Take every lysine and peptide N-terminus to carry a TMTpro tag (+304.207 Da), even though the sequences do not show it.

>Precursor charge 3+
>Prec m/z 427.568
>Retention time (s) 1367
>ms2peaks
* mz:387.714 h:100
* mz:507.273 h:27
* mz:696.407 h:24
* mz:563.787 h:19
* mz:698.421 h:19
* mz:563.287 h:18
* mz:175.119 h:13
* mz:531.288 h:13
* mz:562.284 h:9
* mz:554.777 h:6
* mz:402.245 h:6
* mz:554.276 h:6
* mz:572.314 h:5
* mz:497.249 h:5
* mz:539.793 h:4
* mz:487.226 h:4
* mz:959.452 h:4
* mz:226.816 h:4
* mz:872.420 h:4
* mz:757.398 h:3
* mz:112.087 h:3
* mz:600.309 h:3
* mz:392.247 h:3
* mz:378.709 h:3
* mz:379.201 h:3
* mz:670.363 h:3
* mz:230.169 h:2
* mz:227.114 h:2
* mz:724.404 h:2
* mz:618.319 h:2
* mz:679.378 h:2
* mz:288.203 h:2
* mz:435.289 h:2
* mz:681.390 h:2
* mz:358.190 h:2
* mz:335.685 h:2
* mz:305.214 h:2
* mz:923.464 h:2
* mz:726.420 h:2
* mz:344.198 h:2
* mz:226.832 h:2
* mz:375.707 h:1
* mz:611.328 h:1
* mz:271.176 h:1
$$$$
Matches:
  SDSRENLR | 0.99
PTMs: only the fixed ones
Molecular formula: C45[13C]7H90N16[15N]2O19
Theoretical neutral mass: 1279.6805 Da
Matched intensity: 58%
Backbone bonds with an ion: 7 of 7
Residues whose order the peaks leave open: none
Ion assignments:
175.119  y1
288.203  y2
402.245  y3
531.288  y4
344.198  y5²⁺
387.714  y6²⁺
392.247  b1
507.273  b2
375.707  b4²⁺
497.249  b6²⁺
271.176  y2-NH3
670.363  y5-NH3
335.685  y5-NH3²⁺
757.398  y6-NH3
378.709  y6-H2O²⁺
379.201  y6-NH3²⁺
872.420  y7-NH3
487.226  internal-SREN
112.087  R-NH3 immonium
305.214  intact tag

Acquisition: The digesting enzyme was trypsin. MS instrument: Orbitrap Fusion Lumos.